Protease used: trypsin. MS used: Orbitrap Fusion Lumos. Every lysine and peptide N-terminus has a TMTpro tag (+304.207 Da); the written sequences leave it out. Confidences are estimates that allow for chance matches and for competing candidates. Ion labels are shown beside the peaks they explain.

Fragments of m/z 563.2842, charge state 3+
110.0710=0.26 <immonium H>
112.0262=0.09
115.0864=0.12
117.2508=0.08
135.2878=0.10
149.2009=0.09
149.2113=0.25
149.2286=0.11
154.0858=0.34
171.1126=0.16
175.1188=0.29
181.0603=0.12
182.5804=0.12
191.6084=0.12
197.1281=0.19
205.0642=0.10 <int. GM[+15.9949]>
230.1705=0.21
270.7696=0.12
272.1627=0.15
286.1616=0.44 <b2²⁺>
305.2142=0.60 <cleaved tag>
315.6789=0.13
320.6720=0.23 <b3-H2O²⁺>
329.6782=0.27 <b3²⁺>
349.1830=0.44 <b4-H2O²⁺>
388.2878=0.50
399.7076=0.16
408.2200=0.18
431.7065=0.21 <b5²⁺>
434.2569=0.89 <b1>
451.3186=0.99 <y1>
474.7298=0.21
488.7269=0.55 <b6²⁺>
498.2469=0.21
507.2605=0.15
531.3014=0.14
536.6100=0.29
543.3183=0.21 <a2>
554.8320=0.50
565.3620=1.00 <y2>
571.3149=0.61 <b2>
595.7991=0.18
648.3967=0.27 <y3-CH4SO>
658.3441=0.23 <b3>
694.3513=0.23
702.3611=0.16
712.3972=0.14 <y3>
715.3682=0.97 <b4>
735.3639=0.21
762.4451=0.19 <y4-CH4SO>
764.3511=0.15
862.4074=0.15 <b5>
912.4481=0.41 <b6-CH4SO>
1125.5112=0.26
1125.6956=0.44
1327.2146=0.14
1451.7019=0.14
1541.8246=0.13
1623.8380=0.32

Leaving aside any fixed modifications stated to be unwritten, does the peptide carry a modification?
Reportable modification: yes; oxidation on M5 and oxidation on M7.

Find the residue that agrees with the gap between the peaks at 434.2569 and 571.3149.
A residue mass of 137.0589, that of histidine (H), matches the observed gap of 137.0580.

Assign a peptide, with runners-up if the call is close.
EHSGM[+15.9949]NM[+15.9949]NK - 99%

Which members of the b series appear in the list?
b1, b2, b3, b4, b5 and b6.